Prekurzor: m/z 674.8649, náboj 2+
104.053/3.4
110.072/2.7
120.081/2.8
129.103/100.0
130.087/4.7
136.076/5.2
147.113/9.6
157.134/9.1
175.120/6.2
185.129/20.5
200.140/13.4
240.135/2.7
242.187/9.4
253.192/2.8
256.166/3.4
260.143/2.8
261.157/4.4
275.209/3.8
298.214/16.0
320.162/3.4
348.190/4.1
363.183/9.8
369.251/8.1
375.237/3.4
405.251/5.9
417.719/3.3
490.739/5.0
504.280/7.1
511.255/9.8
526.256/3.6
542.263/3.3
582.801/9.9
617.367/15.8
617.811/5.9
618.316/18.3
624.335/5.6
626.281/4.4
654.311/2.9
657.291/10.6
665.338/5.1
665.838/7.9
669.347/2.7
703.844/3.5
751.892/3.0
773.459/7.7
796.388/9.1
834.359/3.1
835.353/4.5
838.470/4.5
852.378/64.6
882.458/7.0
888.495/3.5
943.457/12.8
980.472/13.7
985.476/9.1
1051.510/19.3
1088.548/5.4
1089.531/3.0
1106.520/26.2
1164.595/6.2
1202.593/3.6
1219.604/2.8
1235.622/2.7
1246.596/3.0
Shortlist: {"IAIAKPEDYSNK": "50%", "LAIAKPEDYSNK": "50%"}
I/L variants: identical fragment masses.
Neutral mass: 1347.715 Da
Ion assignments (first sequence): y1-H2O = 129.103, y1-NH3 = 130.087, imm(Y) = 136.076, y1 = 147.113, a2 = 157.134, b2 = 185.129, internal AK = 200.140, internal AIA = 256.166, y2 = 261.157, b3 = 298.214, y3 = 348.190, b4 = 369.251, y8²⁺ = 490.739, y4 = 511.255, y9²⁺ = 526.256, y10²⁺ = 582.801, y11²⁺ = 618.316, y5 = 626.281, y7-H2O = 834.359, y7-NH3 = 835.353, b8 = 838.470, y7 = 852.378, y8 = 980.472, y9 = 1051.510, y10 = 1164.595, y11 = 1235.622
Probable co-eluting peptide: MKNFKKDENDGVIEISR (3+, m/z 675.02): y1 = 175.120, b2 = 260.143, y3 = 375.237, y4 = 504.280, y5 = 617.367, y7 = 773.459, y11 = 1246.596

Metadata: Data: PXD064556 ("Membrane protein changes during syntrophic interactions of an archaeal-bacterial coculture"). Organisms in this study: Nitratidesulfovibrio vulgaris str. Hildenborough and Methanococcus maripaludis S2. Experimental condition: material: whole cells; medium: CCMA medium, anaerobic, 37 °C; time: stationary phase. Proteolysis: trypsin. Instrument and fragmentation method: Orbitrap Exploris 480, HCD.